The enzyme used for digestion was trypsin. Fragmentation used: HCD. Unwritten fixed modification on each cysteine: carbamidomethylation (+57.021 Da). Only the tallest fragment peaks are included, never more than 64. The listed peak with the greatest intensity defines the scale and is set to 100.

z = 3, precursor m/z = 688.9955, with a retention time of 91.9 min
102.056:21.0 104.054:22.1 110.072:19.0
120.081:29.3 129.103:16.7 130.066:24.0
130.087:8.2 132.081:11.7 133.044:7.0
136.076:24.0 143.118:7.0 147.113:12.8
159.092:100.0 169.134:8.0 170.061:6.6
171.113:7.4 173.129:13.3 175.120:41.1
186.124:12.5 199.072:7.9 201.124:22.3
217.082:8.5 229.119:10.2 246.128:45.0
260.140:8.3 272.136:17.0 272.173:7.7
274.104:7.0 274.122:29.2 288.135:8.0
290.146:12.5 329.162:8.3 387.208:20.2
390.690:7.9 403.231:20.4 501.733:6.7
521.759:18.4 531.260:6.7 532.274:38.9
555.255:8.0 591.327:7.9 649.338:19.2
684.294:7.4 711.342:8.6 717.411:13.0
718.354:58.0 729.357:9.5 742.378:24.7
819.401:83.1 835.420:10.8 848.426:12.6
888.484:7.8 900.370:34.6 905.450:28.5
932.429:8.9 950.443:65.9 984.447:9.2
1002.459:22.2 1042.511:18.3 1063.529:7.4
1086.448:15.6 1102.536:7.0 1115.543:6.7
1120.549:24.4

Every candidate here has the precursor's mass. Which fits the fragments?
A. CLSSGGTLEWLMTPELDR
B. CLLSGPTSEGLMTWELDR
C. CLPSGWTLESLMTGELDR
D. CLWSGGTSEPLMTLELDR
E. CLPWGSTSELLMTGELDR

B.

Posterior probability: 99%
Fragment annotation:
immonium E	102.056
immonium M	104.054
a1	133.044
internal GL-CO	143.118
immonium W	159.092
internal GL	171.113
internal LS-CO	173.129
y1	175.120
internal SE-H2O	199.072
internal LS	201.124
internal SE	217.082
internal LD	229.119
a2	246.128
internal TW-CO	260.140
y2-H2O	272.136
internal SEG	274.104
b2	274.122
internal TW	288.135
y2	290.146
b3	387.208
y3	403.231
b5	531.260
y4	532.274
y5	718.354
b7	729.357
y6	819.401
y7-H2O	932.429
y7	950.443
b10-H2O	984.447
b10	1002.459
y8	1063.529
y9-H2O	1102.536
b11	1115.543
y9	1120.549